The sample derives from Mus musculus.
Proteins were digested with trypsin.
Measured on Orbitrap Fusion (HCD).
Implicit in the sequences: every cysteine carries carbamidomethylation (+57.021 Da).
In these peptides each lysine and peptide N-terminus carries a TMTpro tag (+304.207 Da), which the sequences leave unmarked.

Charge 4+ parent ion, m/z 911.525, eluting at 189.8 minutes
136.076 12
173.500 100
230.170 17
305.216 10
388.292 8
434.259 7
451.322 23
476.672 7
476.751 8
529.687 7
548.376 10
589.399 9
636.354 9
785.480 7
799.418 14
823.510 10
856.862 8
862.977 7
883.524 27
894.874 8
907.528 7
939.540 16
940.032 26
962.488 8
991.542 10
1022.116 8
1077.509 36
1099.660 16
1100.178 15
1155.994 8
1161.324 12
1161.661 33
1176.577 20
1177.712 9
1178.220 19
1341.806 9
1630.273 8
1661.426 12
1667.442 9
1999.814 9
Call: ETTYYDVLGVKPNATQEELKK
Confidence: 99%
Modifications: only the fixed ones; Molecular formula: C140[13C]28H272N30[15N]8O49; Calculated monoisotopic mass: 3642.0663 Da; Explained intensity: 40%; Backbone bonds with an ion: 10 of 20; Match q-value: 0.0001; Protein's organism: Mus musculus
Ion assignments:
136.076 12 imm Y
173.500 100 n/a
230.170 17 n/a
305.216 10 cleaved tag
388.292 8 n/a
434.259 7 b1
451.322 23 y1
476.672 7 n/a
476.751 8 n/a
529.687 7 n/a
548.376 10 n/a
589.399 9 internal-GVK
636.354 9 b3
785.480 7 y13 3+
799.418 14 b4
823.510 10 n/a
856.862 8 n/a
862.977 7 n/a
883.524 27 y10 2+
894.874 8 n/a
907.528 7 n/a
939.540 16 b11 2+
940.032 26 n/a
962.488 8 b5
991.542 10 n/a
1022.116 8 n/a
1077.509 36 b6
1099.660 16 y11 2+
1100.178 15 n/a
1155.994 8 n/a
1161.324 12 n/a
1161.661 33 n/a
1176.577 20 b7
1177.712 9 y13 2+
1178.220 19 y13 2+ iso1
1341.806 9 n/a
1630.273 8 n/a
1661.426 12 n/a
1667.442 9 n/a
1999.814 9 n/a